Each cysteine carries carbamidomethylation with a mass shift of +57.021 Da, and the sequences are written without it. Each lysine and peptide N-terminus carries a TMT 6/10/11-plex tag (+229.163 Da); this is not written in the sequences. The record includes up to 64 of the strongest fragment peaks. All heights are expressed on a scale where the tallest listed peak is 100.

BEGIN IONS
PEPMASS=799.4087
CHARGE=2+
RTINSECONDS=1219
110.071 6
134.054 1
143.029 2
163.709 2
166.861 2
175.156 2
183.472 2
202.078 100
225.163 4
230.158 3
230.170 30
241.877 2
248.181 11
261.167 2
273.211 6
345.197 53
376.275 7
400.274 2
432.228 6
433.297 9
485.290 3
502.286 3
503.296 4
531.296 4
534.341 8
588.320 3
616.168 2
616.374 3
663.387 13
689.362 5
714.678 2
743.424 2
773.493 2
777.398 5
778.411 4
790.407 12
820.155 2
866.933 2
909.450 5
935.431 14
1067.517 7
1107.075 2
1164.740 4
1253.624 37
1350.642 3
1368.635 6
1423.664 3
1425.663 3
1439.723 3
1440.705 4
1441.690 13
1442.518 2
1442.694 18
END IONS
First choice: N[+0.9840]SVGTMDETGK
Confidence: secure, 99%
Elemental formula: C60[13C]8H114N14[15N]2O25S; Precursor error: -2.6 ppm; Explained intensity: 48%; Backbone bonds with an ion: 10 of 10
Identified fragments: 230.170 -> whole tag | 345.197 -> b1+ | 376.275 -> y1+ | 432.228 -> b2+ | 433.297 -> y2+ | 503.296 -> a3+ | 531.296 -> b3+ | 534.341 -> y3+ | 588.320 -> b4+ | 663.387 -> y4+ | 689.362 -> b5+ | 778.411 -> y5+ | 790.407 -> precursor-H2O++ | 909.450 -> y6+ | 935.431 -> b7+ | 1067.517 -> y8+ | 1253.624 -> y10+

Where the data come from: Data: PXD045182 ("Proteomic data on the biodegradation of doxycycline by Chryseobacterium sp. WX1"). Taxon: Chryseobacterium sp. P567. The sample: strain: WX1; material: cells; time: 24 h; medium: doxycycline degradation medium. The digestion used trypsin. Acquisition details: instrument Orbitrap Exploris 480, fragmentation HCD.